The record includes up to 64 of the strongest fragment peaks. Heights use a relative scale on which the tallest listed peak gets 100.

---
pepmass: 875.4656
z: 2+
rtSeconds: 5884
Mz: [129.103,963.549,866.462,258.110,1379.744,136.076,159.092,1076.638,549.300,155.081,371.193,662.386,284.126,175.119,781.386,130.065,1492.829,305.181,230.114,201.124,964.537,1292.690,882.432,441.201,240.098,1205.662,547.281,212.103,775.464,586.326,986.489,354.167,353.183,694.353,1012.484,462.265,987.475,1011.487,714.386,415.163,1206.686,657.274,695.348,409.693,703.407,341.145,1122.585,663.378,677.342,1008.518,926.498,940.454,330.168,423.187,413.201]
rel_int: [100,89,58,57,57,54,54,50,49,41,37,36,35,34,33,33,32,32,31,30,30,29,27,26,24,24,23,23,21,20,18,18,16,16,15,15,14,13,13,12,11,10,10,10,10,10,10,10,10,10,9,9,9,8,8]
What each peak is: y1 (175.119) | int. LS (201.124) | a2 (230.114) | b2-H2O (240.098) | b2 (258.110) | int. ELS (330.168) | b3-H2O (353.183) | b3-NH3 (354.167) | b3 (371.193) | b4-NH3 (441.201) | y4 (462.265) | y5 (549.300) | b6-NH3 (657.274) | y6 (662.386) | y7 (775.464) | precursor-H2O++ (866.462) | y9 (963.549) | y10 (1076.638) | y11 (1205.662) | y12 (1292.690) | y13 (1379.744) | y14 (1492.829)
Candidate: QELSSELSTLLSSLSR (prob. 99%)
Modifications: none; Molecular formula: C73H128N20O29; Calculated monoisotopic mass: 1748.9156 Da; Precursor error: +0.6 ppm; Intensity explained: 51%; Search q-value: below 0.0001; Protein's organism: Mus musculus; Order not shown by the fragments: Q1-E2, S8-T9, S13-S15

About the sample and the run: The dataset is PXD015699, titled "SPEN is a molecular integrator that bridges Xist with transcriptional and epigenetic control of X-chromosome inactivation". Material from Mus musculus was analysed. Sample details: material: nuclear extract; extract: GFP-trap immunoprecipitate. The proteins had been digested by trypsin. Fragmentation was carried out by HCD, with Q Exactive HF-X as the instrument.